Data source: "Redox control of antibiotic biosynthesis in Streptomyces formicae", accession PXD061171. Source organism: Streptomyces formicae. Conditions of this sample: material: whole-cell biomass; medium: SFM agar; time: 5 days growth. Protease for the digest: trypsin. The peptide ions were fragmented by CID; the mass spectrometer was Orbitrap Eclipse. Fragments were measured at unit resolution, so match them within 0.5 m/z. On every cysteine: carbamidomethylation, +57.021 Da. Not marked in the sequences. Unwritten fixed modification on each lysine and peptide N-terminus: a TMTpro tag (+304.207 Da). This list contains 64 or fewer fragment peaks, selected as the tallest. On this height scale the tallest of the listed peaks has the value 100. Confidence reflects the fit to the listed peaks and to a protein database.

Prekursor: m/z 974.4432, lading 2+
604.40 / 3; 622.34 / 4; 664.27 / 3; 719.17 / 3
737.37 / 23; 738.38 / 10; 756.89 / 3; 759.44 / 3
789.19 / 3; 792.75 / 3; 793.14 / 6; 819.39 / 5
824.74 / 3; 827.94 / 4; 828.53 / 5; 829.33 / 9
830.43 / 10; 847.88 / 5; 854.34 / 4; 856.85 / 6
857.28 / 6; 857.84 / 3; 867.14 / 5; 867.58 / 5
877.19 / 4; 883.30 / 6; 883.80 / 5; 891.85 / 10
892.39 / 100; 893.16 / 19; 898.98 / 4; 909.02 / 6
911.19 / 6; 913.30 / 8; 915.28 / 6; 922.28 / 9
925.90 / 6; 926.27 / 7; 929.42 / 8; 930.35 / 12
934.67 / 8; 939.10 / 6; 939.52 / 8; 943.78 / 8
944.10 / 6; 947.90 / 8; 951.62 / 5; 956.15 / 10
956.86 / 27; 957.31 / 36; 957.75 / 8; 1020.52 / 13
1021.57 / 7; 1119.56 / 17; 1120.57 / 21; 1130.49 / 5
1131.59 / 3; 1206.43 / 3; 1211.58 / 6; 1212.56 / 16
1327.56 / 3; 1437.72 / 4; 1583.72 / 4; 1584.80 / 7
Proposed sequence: DTTDPGEVSDDFQAF
P(correct): 0.90
Other candidates: none close
Chemical formula: C78[13C]7H123N17[15N]2O33
Share of listed intensity explained: 16%
Backbone bonds with an ion: 5 of 14
Source protein: 5-oxoprolinase (KY5_1131c, A0A291Q354)
Organism: Streptomyces formicae
Observed mass: 1946.872 Da
Interpreted peaks: 604.40 b3-H2O, 622.34 b3, 737.37 b4, 738.38 b4 iso1, 829.33 y7, 1020.52 b7, 1021.57 b7 iso1, 1119.56 b8, 1211.58 y11, 1583.72 b12